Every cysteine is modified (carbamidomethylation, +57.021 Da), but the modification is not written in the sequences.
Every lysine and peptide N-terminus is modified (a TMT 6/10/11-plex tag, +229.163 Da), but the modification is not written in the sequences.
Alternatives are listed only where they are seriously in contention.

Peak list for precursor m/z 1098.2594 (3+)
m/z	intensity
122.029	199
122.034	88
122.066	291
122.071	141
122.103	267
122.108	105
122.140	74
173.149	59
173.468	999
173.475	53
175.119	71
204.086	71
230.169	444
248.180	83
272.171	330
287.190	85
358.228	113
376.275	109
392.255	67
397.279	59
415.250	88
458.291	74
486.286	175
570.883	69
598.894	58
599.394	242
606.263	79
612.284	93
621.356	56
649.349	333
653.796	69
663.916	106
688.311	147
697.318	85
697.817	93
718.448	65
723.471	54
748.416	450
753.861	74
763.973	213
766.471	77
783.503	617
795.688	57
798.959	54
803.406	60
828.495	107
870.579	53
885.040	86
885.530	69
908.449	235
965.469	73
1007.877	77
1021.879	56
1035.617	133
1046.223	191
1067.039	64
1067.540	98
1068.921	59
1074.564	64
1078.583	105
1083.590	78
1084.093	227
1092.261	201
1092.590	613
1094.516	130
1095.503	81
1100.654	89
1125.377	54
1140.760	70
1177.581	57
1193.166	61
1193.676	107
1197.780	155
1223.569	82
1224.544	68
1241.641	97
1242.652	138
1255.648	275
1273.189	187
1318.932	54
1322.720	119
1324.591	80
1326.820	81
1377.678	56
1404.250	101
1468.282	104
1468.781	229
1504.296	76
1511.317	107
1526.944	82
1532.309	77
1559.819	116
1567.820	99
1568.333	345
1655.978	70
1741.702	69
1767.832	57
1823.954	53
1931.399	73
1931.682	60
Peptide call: GAGAYVCGEETSLIESLEGKPGKPR
Probability correct: 99%
PTMs: only the fixed ones
Chemical formula: C135[13C]12H241N34[15N]3O45S
Calculated mass: 3291.7742 Da
Bond coverage: 20 of 24
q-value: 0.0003
Protein match: NADH dehydrogenase [ubiquinone] flavoprotein 1, mitochondrial (CTHT_0040970, G0SA46)
Species: Chaetomium thermophilum
Precursor neutral mass: 3291.756 Da
Stretches of unproven order: S12-L13, S16-L17, P21-K23
Peaks accounted for: [(783.50, "y5"), (1092.59, "parent-17^3+"), (748.42, "b6"), (230.17, "cleaved tag"), (649.35, "b5"), (272.17, "y2"), (1255.65, "b20^2+"), (599.39, "y7^2+"), (908.45, "b7"), (1468.78, "y23^2+ iso1"), (763.97, "y10^2+"), (1092.26, "parent-18^3+"), (1273.19, "y19^2+"), (486.29, "b4"), (1197.78, "y7"), (1035.62, "y15^2+"), (1094.52, "b9"), (1322.72, "y20^2+"), (358.23, "b2"), (828.50, "y11^2+"), (1193.68, "y18^2+ iso1"), (1511.32, "b23^2+"), (663.92, "y8^2+"), (1468.28, "y23^2+"), (1404.25, "y21^2+"), (415.25, "b3"), (885.04, "y12^2+"), (287.19, "b1"), (1526.94, "y10"), (1326.82, "y8"), (1324.59, "b11"), (766.47, "y5-17"), (458.29, "a4"), (965.47, "b8"), (175.12, "y1"), (1140.76, "y6"), (1655.98, "y11"), (570.88, "y6^2+"), (392.26, "y5^2+"), (1193.17, "y18^2+"), (621.36, "a5")]

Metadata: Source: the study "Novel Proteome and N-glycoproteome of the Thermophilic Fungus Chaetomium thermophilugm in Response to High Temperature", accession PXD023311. Derived from Thermochaetoides thermophila. Sample conditions: strain: CGMCC 3.17990; material: mycelium; medium: CCM medium; time: 3 days growth; temperature: 30, 50 and 55 °C mixed in one TMT set; fraction: 4. Digestion of the proteins employed trypsin. How were the spectra acquired? On Q Exactive Plus, using HCD.